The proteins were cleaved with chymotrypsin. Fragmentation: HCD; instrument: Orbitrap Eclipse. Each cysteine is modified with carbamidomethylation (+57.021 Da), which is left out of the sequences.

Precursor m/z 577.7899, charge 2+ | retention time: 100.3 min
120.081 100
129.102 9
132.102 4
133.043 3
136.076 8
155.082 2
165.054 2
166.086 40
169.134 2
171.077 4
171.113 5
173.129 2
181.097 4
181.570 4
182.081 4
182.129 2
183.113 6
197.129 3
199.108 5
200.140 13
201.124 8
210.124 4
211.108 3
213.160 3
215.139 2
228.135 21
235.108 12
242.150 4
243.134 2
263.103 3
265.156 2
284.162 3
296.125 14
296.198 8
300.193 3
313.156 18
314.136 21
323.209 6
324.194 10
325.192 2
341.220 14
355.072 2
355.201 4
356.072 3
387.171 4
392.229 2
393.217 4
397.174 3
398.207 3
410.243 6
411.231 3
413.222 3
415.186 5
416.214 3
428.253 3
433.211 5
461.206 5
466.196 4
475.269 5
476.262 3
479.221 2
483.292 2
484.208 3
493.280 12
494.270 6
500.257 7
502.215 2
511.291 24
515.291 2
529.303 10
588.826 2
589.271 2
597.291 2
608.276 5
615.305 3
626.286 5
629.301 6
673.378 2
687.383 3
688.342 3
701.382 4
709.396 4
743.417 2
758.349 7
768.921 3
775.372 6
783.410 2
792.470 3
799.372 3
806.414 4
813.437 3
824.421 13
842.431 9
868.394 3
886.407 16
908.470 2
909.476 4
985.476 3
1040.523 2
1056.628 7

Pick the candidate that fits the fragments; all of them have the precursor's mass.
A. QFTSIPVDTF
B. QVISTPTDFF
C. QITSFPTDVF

B; QVISTPTDFF. b and y ions matched to peaks: 1 for A, 8 for B and 3 for C.

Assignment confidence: secure, 99%
Peak annotations: 166.086: y1; 313.156: y2; 626.286: y5; 228.135: b2; 341.220: b3; 428.253: b4; 529.303: b5; 842.431: b8; 608.276: y5-H2O; 210.124: b2-H2O; 211.108: b2-NH3; 323.209: b3-H2O; 324.194: b3-NH3; 410.243: b4-H2O; 411.231: b4-NH3; 511.291: b5-H2O; 709.396: b7-H2O; 824.421: b8-H2O; 200.140: a2; 171.113: internal-TP-CO; 173.129: internal-IS-CO; 181.097: internal-TP-H2O; 183.113: internal-IS-H2O; 199.108: internal-TP; 201.124: internal-IS; 213.160: internal-VI; 235.108: internal-DF-CO; 263.103: internal-DF; 296.125: internal-PTD-H2O; 300.193: internal-VIS; 314.136: internal-PTD; 415.186: internal-TPTD; 461.206: internal-PTDF; 120.081: imm(F)